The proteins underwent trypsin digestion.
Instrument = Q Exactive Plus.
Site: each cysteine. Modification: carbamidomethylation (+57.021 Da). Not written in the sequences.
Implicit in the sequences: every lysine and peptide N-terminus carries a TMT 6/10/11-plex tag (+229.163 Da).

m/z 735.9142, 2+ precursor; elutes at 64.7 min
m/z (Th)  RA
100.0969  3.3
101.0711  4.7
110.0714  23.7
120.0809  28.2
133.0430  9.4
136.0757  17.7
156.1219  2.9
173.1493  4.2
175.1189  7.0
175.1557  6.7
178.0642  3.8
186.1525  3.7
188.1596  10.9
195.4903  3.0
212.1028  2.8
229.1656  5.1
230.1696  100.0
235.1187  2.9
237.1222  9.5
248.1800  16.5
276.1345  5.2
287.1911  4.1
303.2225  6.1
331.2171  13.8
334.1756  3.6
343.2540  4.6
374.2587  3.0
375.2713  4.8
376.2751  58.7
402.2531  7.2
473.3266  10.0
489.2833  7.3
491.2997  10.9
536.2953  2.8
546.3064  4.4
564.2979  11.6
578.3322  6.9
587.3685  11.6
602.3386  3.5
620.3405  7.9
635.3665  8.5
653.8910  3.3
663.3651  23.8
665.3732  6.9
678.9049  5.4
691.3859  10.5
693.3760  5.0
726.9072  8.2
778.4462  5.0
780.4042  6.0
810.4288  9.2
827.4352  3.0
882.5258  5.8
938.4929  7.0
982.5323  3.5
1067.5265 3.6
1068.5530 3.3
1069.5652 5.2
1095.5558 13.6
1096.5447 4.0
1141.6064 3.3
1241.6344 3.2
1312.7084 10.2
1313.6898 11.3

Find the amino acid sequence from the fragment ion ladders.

The precursor at m/z 735.9142, charge 2+, has a neutral mass of 1469.814 Da.

The y series is read from the C-terminus and starts from water plus a proton (19.018):
y1 376.2751: +357.2573 = K(+229.16)
y2 491.2997: +115.0246 = D
y3 578.3322: +87.0325 = S
y5 778.4462: +200.1140 = possibly L/I + S, or T + V (order not shown)
y7 982.5323: +204.0861 = possibly F + G (order not shown)
y8 1069.5652: +87.0329 = S
Last y -> MH+ (whole peptide): 401.26 = possibly A + T, after taking off the terminal +229.16 (order not shown)

b ions in order from the N-terminus, measured from a proton (1.007):
b1 331.2171: +330.2098 = T with the terminal +229.16
b2 402.2531: +71.0360 = A
b3 489.2833: +87.0302 = S
b4 546.3064: +57.0231 = G
b5 693.3760: +147.0696 = F
b6 780.4042: +87.0282 = S
b 1095.5558: +315.1516 = residues left unassigned
MH+ less water exceeds the last b ion by 357.25, corresponding to K(+229.16)

Given the precursor mass, the b ion at 780.4042 and the y ion at 578.3322 break bonds that are 113.09 apart: L/I

Matched to TASGFSLSDK, 1469.813 Da calc. Note that the steps do not separate L from I.

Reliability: secure, 99%
Peak assignments:
immonium F	120.0809
cleaved tag	230.1696
a1	303.2225
b1	331.2171
a2	374.2587
y1	376.2751
b2	402.2531
b3	489.2833
y2	491.2997
b4	546.3064
y3	578.3322
b5	693.3760
p-18^2	726.9072
y5	778.4462
b6	780.4042
y7	982.5323
y8	1069.5652
b9	1095.5558